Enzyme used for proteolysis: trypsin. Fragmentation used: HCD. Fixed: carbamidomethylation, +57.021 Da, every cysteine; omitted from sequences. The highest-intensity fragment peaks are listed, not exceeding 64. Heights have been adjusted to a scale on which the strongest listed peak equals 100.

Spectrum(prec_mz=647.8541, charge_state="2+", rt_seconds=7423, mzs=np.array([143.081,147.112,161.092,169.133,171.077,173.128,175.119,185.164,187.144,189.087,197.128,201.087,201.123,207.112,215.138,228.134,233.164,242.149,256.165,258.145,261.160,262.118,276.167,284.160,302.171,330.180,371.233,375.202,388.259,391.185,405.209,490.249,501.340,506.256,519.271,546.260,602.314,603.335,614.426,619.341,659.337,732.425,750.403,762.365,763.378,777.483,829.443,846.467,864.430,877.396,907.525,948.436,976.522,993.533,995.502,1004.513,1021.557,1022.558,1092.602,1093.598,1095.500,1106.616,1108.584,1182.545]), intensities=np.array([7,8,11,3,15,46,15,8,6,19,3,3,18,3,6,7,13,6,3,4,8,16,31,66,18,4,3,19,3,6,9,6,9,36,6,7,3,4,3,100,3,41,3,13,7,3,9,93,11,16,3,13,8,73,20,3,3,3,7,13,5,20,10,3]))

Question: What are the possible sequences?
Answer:
1. STLFNIITETR, probability 99%

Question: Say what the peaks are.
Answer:
a2 161.092
b2-H2O 171.077
y1 175.119
internal TL-CO 187.144
b2 189.087
internal TL-H2O 197.128
internal TL 215.138
internal NI 228.134
internal LF-CO 233.164
internal LF 261.160
internal FN 262.118
y2 276.167
b3-H2O 284.160
b3 302.171
internal LFN 375.202
y3 405.209
y4 506.256
b5-NH3 546.260
y5-NH3 602.314
y5 619.341
b6-NH3 659.337
y6 732.425
y7-NH3 829.443
y7 846.467
y8 993.533
y9 1106.616
Probable co-eluting peptide: STLMNFLVDEK, charge 2, m/z 648.83; its peaks: y1 147.112, y3 391.185, y4 490.249, y5 603.335, y6 750.403